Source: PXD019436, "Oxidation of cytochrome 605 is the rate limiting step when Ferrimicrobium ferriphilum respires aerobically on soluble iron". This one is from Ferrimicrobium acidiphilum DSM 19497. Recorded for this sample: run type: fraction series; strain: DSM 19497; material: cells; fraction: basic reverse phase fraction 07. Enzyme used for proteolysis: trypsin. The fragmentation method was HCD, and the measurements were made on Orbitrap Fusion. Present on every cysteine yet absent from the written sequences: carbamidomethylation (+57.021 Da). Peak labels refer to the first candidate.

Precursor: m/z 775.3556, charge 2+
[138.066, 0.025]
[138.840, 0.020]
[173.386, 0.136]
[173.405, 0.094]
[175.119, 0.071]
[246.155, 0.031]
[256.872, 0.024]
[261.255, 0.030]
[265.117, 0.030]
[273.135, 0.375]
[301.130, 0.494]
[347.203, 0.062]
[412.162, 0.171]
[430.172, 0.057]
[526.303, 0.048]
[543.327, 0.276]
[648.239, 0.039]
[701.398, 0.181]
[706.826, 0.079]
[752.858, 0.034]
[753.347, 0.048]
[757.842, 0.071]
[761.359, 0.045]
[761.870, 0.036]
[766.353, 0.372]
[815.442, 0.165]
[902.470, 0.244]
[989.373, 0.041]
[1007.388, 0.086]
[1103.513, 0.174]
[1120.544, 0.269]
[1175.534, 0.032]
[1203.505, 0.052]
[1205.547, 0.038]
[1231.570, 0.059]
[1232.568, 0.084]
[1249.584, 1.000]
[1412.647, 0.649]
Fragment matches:
175.119 → y1 +R
246.155 → y2 +A
347.203 → y3 +T
543.327 → y5 +PV
701.398 → y7 +GT
815.442 → y8 +N
902.470 → y9 +S
1120.544 → y10 +W[+31.9898]
1249.584 → y11 +E
1412.647 → y12 +Y
706.826 → y12(2+)
301.130 → b2 +HY
430.172 → b3 +E
648.239 → b4 +W[+31.9898]
1007.388 → b8
1203.505 → b10 +PV
526.303 → y5-NH3
1103.513 → y10-NH3
1231.570 → y11-H2O
1232.568 → y11-NH3
412.162 → b3-H2O
989.373 → b8-H2O
273.135 → a2
766.353 → p-H2O(2+)
Match: HYEW[+31.9898]SNGTPVTAR, probability 90%
Modifications: dioxidation on W4 | Monoisotopic mass: 1548.6957 Da | Intensity explained: 88% | Backbone bonds with an ion: 10 of 12 | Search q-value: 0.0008 | Neutral mass: 1548.697 Da